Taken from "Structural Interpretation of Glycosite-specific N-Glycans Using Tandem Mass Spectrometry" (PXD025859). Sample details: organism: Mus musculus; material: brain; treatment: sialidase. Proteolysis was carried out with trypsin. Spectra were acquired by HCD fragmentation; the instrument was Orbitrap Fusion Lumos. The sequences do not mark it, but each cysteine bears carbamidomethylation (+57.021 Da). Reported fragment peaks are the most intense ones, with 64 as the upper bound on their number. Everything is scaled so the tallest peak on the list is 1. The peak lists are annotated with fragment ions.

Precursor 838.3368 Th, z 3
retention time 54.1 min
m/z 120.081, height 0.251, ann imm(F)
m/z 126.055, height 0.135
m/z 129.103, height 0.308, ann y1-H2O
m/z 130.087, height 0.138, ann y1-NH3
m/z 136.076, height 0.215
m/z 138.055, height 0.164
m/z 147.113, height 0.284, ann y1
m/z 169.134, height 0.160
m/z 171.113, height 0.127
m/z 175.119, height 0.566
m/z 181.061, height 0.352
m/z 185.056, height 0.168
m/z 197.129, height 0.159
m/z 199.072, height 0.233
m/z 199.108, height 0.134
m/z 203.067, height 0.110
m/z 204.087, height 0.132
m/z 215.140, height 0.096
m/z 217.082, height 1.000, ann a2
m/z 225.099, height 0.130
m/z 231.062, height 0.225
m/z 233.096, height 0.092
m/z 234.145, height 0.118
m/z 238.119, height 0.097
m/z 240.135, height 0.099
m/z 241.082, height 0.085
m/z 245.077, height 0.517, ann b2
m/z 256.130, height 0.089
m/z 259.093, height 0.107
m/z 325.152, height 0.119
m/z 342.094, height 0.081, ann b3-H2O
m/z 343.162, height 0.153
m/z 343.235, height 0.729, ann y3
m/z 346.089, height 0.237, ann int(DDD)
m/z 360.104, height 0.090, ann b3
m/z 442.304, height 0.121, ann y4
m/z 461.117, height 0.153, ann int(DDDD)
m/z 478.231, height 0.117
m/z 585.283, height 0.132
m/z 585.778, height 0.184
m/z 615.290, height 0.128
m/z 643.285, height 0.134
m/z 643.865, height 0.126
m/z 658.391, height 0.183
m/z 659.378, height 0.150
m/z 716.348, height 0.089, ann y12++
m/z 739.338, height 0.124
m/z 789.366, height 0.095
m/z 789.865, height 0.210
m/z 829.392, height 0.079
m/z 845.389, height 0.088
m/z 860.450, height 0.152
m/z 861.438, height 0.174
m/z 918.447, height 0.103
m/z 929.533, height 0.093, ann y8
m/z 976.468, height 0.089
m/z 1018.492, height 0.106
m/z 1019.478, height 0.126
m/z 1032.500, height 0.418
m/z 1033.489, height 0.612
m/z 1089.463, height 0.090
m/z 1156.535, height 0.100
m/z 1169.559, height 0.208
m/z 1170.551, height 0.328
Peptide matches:
1. DEDDDDDDFDEEETEEKVPVK: 90%
Precursor error: +4.5 ppm | Matched intensity: 33% | Observed mass: 2511.989 Da | Peptide ends: one end was not made by the enzyme